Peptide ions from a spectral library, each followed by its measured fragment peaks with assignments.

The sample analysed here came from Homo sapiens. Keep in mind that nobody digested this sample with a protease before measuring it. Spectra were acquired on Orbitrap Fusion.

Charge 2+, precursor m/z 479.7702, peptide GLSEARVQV
788.425: 1.00 = y7
958.533: 0.61 = precursor
143.118: 0.42 = a2
940.522: 0.39
86.096: 0.36 = immonium L/I
841.452: 0.32 = b8
572.352: 0.30 = y5
1209.586: 0.21
701.393: 0.15 = y6
171.113: 0.15 = b2
713.395: 0.08 = b7
823.440: 0.07 = b8-H2O
217.082: 0.07 = internal SE
689.358: 0.06
173.129: 0.06
199.181: 0.05
118.086: 0.05 = y1
671.347: 0.05
614.325: 0.05 = b6
501.314: 0.05 = y4
129.102: 0.05
228.134: 0.05 = y2-H2O
771.405: 0.05 = y7-NH3
813.458: 0.04 = a8
923.498: 0.04
444.220: 0.04 = internal SEAR
258.145: 0.04 = b3
403.867: 0.04
189.087: 0.04 = internal SE-CO
229.119: 0.04 = y2-NH3
1097.569: 0.03
473.284: 0.03
211.119: 0.03
84.081: 0.03
84.044: 0.03 = immonium E-H2O
1145.592: 0.03
555.325: 0.03 = y5-NH3
246.145: 0.03 = y2
770.413: 0.03 = y7-H2O
227.175: 0.03
Chance of being right: 99%

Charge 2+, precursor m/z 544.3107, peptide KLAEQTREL
1087.613: 1.00 = precursor
846.432: 0.14 = y7
959.519: 0.09 = y8
129.102: 0.07
84.081: 0.06 = immonium K-NH3
173.485: 0.02
775.396: 0.02 = y6
1070.588: 0.02
646.354: 0.02 = y5
811.406: 0.01
86.097: 0.01 = immonium L/I
733.350: 0.01
502.917: 0.01
Chance of being right: 99%